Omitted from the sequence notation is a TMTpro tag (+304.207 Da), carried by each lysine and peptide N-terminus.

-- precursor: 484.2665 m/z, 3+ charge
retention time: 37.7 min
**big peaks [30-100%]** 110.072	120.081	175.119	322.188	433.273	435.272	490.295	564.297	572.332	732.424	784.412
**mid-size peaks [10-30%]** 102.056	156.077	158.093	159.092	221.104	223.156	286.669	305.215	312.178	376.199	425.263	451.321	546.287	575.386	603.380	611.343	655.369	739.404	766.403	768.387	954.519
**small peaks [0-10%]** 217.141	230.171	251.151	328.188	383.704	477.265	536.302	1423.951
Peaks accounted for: 175.12 y1 +R; 322.19 y2 +F; 435.27 y3 +L; 572.33 y4 +H; 286.67 y4^2; 433.27 b1 +Q; 490.30 b2 +G; 603.38 b3 +I; 732.42 b4 +E; 158.09 y1-NH3; 655.37 y5-CH4SO; 784.41 y6-CH4SO; 954.52 y8-CH4SO; 575.39 a3; 223.16 internal HL-CO; 251.15 internal HL; 102.06 imm E; 110.07 imm H; 120.08 imm F; 305.22 whole tag
Candidates:
- QGIEM(ox)HLFR - very high
PTMs: oxidation on M5 | Formula: C58[13C]7H104N16[15N]2O17S | Calculated mass: 1449.7723 Da | Error: +3.7 ppm | Bonds covered: 8 of 8 | Protein: Beta-2-syntrophin (Sntb2, Q61235) | Location: 390-398 | Neutral mass: 1449.778 Da | Order taken from the database: none

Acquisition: The sample was sourced from Mus musculus. Proteins were proteolysed with trypsin. Note that the data were acquired on Q Exactive HF with HCD fragmentation.